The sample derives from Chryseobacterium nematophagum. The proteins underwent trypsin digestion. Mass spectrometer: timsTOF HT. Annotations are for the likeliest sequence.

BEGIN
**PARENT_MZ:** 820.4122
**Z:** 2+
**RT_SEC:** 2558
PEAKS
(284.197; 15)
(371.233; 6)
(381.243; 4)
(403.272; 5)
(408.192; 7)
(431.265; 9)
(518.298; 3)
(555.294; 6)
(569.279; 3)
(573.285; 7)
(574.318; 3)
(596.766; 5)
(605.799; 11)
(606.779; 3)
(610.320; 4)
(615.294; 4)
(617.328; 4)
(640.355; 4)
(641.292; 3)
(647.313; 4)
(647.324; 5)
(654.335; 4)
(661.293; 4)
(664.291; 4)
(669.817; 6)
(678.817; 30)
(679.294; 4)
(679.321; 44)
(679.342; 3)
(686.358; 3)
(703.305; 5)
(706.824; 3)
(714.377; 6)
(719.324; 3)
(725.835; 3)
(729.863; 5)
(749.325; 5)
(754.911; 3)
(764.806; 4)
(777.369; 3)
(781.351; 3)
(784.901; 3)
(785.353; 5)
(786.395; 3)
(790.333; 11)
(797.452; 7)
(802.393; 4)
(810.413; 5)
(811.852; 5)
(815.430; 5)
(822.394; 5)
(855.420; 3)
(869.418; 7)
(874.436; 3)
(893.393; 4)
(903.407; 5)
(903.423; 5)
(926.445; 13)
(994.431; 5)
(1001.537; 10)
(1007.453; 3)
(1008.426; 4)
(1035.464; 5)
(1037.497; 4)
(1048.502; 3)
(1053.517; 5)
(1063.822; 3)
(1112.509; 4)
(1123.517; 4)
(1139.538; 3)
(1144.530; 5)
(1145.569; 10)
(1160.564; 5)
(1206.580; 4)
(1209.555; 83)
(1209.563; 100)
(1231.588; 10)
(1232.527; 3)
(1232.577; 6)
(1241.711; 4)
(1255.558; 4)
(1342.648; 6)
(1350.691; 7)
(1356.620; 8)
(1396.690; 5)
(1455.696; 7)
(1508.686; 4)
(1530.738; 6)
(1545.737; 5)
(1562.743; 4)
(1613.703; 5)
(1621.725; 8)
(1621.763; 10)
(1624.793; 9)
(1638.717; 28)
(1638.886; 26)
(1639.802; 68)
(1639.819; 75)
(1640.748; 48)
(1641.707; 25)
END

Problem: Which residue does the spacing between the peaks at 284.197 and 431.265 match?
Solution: They sit 147.068 apart, and that matches phenylalanine (F) (residue mass 147.068).

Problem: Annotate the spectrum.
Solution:
408.192,y4
654.335,y6 +FV
869.418,y8 +SQ
926.445,y9 +G
1112.509,y11 +GQ(+0.98)
1209.555,y12 +P
1356.620,y13 +F
678.817,y13^2
1455.696,y14 +V
784.901,y15^2 +L
284.197,b3 +ALV
431.265,b4 +F
714.377,b7 +PGQ(+0.98)
1048.502,y11-CH4SO
596.766,y12-NH3^2
669.817,y13-H2O^2
403.272,a4
1639.819,precursor
679.321,y13^2 13C

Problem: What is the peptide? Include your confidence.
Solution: ALVFPGQ(+0.98)GSQFVGM(+15.99)GK
Probability: 0.98
Close rivals: none

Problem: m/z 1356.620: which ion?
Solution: Ion y13 is the peak at m/z 1356.620: the last 13 residues (FPGQGSQFVGMGK), charge 1+.

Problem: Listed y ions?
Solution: y4, y6, y8, y9, y11, y12, y13, y14 and y15.